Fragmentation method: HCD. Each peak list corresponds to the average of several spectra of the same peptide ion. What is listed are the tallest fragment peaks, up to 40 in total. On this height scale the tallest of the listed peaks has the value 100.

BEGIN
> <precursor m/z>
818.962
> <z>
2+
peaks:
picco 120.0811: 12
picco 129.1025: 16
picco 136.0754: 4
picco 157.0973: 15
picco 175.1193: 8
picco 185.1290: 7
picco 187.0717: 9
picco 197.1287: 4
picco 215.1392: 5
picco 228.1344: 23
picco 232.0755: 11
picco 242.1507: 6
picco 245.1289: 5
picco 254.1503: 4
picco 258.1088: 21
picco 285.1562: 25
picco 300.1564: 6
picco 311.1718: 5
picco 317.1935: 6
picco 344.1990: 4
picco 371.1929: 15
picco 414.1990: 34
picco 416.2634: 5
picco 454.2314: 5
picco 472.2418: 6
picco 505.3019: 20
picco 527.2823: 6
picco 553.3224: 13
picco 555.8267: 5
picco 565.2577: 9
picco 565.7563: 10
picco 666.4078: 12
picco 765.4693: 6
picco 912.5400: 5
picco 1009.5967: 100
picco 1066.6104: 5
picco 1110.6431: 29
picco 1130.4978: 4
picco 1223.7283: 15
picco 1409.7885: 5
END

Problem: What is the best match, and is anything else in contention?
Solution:
#1 [Carbamyl]-LAGELTPFVLHVAAR: secure, 99%

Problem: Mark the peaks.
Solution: 175.1193 y1 | 317.1935 y3 | 416.2634 y4 | 553.3224 y5 | 666.4078 y6 | 765.4693 y7 | 912.5400 y8 | 1009.5967 y9 | 505.3019 y9^2 | 1110.6431 y10 | 555.8267 y10^2 | 1223.7283 y11 | 1409.7885 y13 | 157.0973 b1 | 228.1344 b2 | 285.1562 b3 | 414.1990 b4 | 527.2823 b5 | 129.1025 a1 | 187.0717 int. GE | 197.1287 int. LT-H2O | 215.1392 int. LT | 242.1507 int. VAA | 245.1289 int. PF | 258.1088 int. AGE | 300.1564 int. GEL | 344.1990 int. PFV | 371.1929 int. AGEL | 120.0811 imm(F)

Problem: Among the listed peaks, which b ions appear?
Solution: b1, b2, b3, b4 and b5.

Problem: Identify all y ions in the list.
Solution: y1, y3, y4, y5, y6, y7, y8, y9, y10, y11 and y13.

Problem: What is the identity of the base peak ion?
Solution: At m/z 1009.5967: y9, corresponding to the last 9 residues (PFVLHVAAR), charge 1+.

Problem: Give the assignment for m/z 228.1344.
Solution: The peak at m/z 228.1344 is b2: the first 2 residues (LA), charge 1+.